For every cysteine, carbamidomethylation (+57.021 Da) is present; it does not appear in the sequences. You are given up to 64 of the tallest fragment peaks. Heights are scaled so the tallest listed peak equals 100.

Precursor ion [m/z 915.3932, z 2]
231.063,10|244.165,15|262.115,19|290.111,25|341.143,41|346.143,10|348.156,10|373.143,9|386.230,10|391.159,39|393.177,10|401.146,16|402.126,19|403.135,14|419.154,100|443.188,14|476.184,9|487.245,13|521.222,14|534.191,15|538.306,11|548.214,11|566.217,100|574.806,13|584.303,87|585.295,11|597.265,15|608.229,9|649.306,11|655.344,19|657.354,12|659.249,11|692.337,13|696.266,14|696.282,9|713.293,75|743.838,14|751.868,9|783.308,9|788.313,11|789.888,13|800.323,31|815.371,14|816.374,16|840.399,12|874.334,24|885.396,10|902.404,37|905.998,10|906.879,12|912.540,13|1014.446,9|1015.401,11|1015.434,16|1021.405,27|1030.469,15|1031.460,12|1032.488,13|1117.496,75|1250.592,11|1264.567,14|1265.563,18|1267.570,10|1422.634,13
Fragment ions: y2 at 244.165, y5 at 487.245, y6 at 584.303, y7 at 655.344, y8 at 815.371, y9 at 902.404, y10 at 1030.469, y11 at 1117.496, y12 at 1264.567, b2 at 290.111, b3 at 419.154, b4 at 566.217, b5 at 713.293, b6 at 800.323, b8 at 1015.401, y9-NH3 2+ at 443.188, b3-H2O at 401.146, b3-NH3 at 402.126, b4-H2O at 548.214, b5-NH3 at 696.266, b6-NH3 at 783.308, a2 at 262.115, a3 at 391.159, parent-NH3 2+ at 906.879, PGAD internal at 341.143, y12 13C at 1265.563
Match: [Formyl]-FNEFFSQSCAPGADPK
How sure: 85%
Other contenders: something else (confidence 15%)
PTMs: formylation on the N-terminus
Mass error: -0.4 ppm
Share of listed intensity explained: 64%
Protein match: Lactotransferrin (Ltf, P08071)
Residues: 501-516
Species: Mus musculus
Order taken from the database: F1-N2, G12-D14, P15-K16

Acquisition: The material is from Mus musculus. Experimental condition: material: spleen macrophages; health: beta-thalassemia; genotype: Hbbth3/+ (heterozygous beta1/beta2 globin deletion). The peptides result from digestion with trypsin. Analysis was carried out on timsTOF Pro 2.